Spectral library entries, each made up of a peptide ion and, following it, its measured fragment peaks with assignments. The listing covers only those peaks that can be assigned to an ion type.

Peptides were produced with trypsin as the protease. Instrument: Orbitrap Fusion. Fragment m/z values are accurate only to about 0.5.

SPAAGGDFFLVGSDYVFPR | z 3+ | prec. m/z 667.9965
120.1 182 Imm-F
136.0 163 Imm-Y
175.0 142 y1
272.1 126 y2
299.2 97 a4
419.2 408 y3
482.3 146 b10(2+)
518.3 210 y4
532.2 102 b11(2+)
556.2 159 b7
576.8 80 y10(2+)
681.4 396 y5
682.4 86 y5 13C
703.3 244 b8
781.3 93 y13(2+)
796.4 226 y6
850.4 538 b9
883.4 266 y7
884.3 191 y7 13C
940.4 999 y8
945.4 144 b10-H2O
963.4 464 b10
964.4 202 b10 13C
1039.4 350 y9
1040.5 90 y9 13C
1152.5 112 y10
Probability: 99%